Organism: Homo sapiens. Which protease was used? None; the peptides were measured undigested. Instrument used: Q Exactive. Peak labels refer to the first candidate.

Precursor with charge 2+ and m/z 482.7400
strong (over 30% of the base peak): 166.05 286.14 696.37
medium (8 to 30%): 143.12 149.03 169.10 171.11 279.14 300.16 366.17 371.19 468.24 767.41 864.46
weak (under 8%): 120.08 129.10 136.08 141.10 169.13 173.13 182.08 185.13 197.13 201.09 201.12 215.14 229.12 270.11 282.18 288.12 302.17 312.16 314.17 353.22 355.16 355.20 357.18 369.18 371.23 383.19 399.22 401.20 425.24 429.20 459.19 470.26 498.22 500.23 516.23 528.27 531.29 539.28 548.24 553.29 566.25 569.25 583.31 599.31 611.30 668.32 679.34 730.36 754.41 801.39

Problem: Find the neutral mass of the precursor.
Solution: 963.465 Da; that is (m/z − 1.00728) times 2.

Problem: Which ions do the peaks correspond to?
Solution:
166.05 → y1+
279.14 → y2+
366.17 → y3+
566.25 → y5+
679.34 → y6+
171.11 → b2+
286.14 → b3+
399.22 → b4+
470.26 → b5+
599.31 → b6+
215.14 → y2-CH4SO+
302.17 → y3-CH4SO+
548.24 → y5-H2O+
730.36 → y7-CH4SO+
668.32 → b7-H2O+
143.12 → a2+
371.23 → a4+
173.13 → int SI-CO
185.13 → int LA
201.09 → int AE
201.12 → int SI
229.12 → int DL
270.11 → int AES-H2O
288.12 → int AES
300.16 → int ADL
314.17 → int LAE
371.19 → int ADLA
401.20 → int LAES
429.20 → int DLAE

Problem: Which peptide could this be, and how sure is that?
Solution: VADLAESIM[+15.9949] (95%); else DIAVASEIM[+15.9949] (5%)